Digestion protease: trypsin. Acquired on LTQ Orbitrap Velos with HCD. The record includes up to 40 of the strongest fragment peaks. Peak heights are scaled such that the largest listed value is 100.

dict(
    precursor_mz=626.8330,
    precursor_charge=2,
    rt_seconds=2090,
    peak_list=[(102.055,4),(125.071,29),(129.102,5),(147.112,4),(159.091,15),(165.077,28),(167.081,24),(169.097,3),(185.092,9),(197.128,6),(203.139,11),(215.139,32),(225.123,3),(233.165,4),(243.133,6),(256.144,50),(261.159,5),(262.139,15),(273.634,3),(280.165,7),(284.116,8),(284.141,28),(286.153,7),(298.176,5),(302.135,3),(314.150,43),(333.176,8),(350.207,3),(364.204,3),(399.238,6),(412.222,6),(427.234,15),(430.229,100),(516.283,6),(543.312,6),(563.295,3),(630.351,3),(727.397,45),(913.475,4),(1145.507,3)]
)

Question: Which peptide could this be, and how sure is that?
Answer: ELPWPSIPADK (0.99)

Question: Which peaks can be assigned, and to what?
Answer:
mz,ion
102.055,a1
129.102,y1-18
147.112,y1
159.091,immonium W
167.081,PS-18 internal
169.097,PA internal
185.092,PS internal
215.139,a2
225.123,b2-18
243.133,b2
256.144,PW-28 internal
262.139,y2
280.165,PSI-18 internal
284.141,PW internal
298.176,PSI internal
333.176,y3
364.204,y7^2+
412.222,y4-18
430.229,y4
543.312,y5
630.351,y6
727.397,y7
913.475,y8

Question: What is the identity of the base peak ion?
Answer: m/z 430.229 = y4; the last 4 residues (PADK), charge 1+.

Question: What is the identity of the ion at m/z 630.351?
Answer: m/z 630.351 is labelled y6, which refers to the last 6 residues (SIPADK), charge 1+.